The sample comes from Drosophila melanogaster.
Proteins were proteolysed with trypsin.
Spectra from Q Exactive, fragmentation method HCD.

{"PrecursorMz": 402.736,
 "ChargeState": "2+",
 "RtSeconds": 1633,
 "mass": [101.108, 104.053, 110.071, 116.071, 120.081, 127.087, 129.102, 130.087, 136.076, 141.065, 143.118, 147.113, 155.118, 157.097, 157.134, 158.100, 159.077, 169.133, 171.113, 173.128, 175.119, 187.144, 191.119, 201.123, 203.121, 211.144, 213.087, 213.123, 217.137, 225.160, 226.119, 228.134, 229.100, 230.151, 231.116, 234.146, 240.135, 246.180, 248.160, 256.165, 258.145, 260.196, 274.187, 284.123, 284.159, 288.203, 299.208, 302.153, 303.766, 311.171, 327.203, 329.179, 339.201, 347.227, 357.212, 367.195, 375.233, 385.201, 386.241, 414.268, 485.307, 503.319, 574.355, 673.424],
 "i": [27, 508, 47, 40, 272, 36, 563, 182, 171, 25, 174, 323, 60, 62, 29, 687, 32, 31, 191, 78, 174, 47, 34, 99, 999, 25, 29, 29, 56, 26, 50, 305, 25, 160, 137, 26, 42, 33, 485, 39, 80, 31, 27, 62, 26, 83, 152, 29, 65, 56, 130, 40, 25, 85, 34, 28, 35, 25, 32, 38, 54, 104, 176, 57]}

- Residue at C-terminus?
  The residue is lysine (K).

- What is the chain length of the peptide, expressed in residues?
  A total of 8 residues.

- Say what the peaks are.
  101.11 is K immonium; 104.05 is M immonium; 129.10 is y1-H2O; 130.09 is y1-NH3; 143.12 is VA-CO internal; 147.11 is y1; 157.10 is VG internal; 171.11 is VA internal; 173.13 is VT-CO internal; 201.12 is VT internal; 203.12 is a2; 228.13 is AVG internal; 230.15 is y2-H2O; 231.12 is b2; 240.14 is GVT-H2O internal; 248.16 is y2; 256.17 is VGV internal; 258.15 is GVT internal; 302.15 is b3; 327.20 is VAVG internal; 347.23 is y3; 357.21 is VGVT internal; 386.24 is y4-H2O; 485.31 is y5-H2O; 503.32 is y5; 574.36 is y6; 673.42 is y7

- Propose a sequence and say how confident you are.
  MVAVGVTK
Estimated confidence: near certain
Next best: none

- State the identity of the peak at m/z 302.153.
  The signal at m/z 302.153 is annotated b3: the first 3 residues (MVA), charge 1+.

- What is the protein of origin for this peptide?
  Exportin-2 (Cse1, Q9XZU1), residues 844 to 851.

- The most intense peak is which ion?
  The ion observed at m/z 203.121 is a2. It represents the first 2 residues (MV), charge 1+, minus CO.